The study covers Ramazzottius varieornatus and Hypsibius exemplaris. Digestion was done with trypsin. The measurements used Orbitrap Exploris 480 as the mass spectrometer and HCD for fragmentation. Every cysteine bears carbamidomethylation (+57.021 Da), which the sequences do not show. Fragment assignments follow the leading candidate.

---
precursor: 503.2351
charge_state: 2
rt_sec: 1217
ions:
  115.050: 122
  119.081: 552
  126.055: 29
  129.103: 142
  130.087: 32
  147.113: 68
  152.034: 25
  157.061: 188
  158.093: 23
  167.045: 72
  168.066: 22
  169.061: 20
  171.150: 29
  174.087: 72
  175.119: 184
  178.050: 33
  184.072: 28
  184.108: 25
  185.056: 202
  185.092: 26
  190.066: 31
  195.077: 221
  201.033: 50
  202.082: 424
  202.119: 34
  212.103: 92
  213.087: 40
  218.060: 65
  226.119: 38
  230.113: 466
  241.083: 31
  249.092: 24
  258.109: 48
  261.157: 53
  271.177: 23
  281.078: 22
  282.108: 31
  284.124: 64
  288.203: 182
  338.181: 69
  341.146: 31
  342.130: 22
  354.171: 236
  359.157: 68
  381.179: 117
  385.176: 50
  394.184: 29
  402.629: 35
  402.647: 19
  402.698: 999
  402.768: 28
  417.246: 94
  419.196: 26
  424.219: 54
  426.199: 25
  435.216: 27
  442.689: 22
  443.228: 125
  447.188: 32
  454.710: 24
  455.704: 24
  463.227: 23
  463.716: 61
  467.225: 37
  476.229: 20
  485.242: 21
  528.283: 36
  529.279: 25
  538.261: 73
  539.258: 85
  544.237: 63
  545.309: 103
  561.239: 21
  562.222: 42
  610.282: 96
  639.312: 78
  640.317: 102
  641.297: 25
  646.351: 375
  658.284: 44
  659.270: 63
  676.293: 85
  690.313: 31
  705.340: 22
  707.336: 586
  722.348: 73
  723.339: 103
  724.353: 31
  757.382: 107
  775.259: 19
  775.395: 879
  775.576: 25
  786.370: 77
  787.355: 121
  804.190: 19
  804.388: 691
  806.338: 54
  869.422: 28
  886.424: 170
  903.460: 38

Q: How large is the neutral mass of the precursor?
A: Computed: 1004.456 Da. Method: (m/z − 1.00728) × 2.

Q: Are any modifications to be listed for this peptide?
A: No, there is none to report.

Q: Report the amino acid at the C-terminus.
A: K (lysine).

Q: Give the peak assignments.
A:
m/z 129.103: y1-H2O
m/z 130.087: y1-NH3
m/z 147.113: y1
m/z 174.087: a2
m/z 184.072: b2-H2O
m/z 185.056: b2-NH3
m/z 202.082: b2
m/z 261.157: y2
m/z 282.108: b3-NH3
m/z 284.124: int PAD
m/z 354.171: y6++
m/z 381.179: int PPAD
m/z 394.184: y7-NH3++
m/z 402.698: y7++
m/z 424.219: y3
m/z 447.188: int PADY
m/z 467.225: b5
m/z 544.237: int PPADY
m/z 610.282: y5
m/z 658.284: int PPADYN
m/z 690.313: y6-NH3
m/z 707.336: y6
m/z 787.355: y7-NH3
m/z 804.388: y7

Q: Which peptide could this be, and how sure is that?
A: SNPPADYNK, near certain

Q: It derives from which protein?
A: Vitellogenin (RvY_01073-1, A0A1D1UL42, Ramazzottius varieornatus), residues 1274 to 1282.

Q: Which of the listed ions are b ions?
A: b2 and b5.

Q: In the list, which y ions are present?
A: y1, y2, y3, y5, y6 and y7.

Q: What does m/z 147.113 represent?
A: At m/z 147.113 the ion is y1, which denotes the last residue (K), charge 1+.